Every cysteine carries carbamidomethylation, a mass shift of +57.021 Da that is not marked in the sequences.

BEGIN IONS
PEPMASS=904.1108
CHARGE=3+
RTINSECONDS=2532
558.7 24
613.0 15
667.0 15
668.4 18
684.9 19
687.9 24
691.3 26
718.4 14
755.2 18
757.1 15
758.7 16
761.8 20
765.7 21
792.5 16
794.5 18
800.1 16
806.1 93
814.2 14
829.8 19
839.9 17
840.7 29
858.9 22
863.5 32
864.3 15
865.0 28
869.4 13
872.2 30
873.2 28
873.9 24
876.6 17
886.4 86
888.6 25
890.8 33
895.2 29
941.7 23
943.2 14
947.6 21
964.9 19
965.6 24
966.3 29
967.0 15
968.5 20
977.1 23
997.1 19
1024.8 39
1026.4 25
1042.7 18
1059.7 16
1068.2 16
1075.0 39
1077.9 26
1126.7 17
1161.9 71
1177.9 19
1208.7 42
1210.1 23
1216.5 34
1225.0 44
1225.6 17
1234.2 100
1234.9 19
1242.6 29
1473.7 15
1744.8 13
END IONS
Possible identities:
1) FFPIGTDAEHNYEFVNATVGGSIPK (confidence 99%)
Modified residues: none | Formula: C125H180N30O38 | Calculated monoisotopic mass: 2709.3075 Da | Precursor mass error: +1.1 ppm | Intensity explained: 28% | Bonds covered: 10 of 24 | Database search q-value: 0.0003 | Protein: Elongation factor G (fusA_2, A0A136WDM1) | Protein positions: 513-537 | Order not fixed by the main ion series: P3-G5, A8-E13, V15-N16, T18-S22, P24-K25
Identified fragments: 687.9 is b12-H2O(2+), 761.8 is b13(2+), 806.1 is y23(3+), 941.7 is b16(2+), 967.0 is y18(2+), 977.1 is b17(2+), 1024.8 is y19(2+), 1042.7 is y11, 1068.2 is b19-H2O(2+), 1075.0 is y20(2+), 1177.9 is b22(2+), 1208.7 is y23(2+), 1234.2 is b23(2+)

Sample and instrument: Organisms in this study: Acetobacterium wieringae and Anaerotignum neopropionicum DSM 3847. The sample: strain: Acetobacterium wieringae strain JM + Anaerotignum neopropionicum DSM 3847; material: cell pellet; treatment: carbon monoxide with 20 mM acetate; medium: basal medium with 1 mM formate, 0.1 g/L yeast extract, 20 mM acetate, CO/N2/CO2 (50:30:20) headspace; time: day 4; extract: SDS lysate, in-gel trypsin digest; fraction: gel slice 1. The digestion used trypsin. Spectra were recorded on LTQ Orbitrap using CID fragmentation. Expect fragment mass errors of up to 0.5 m/z.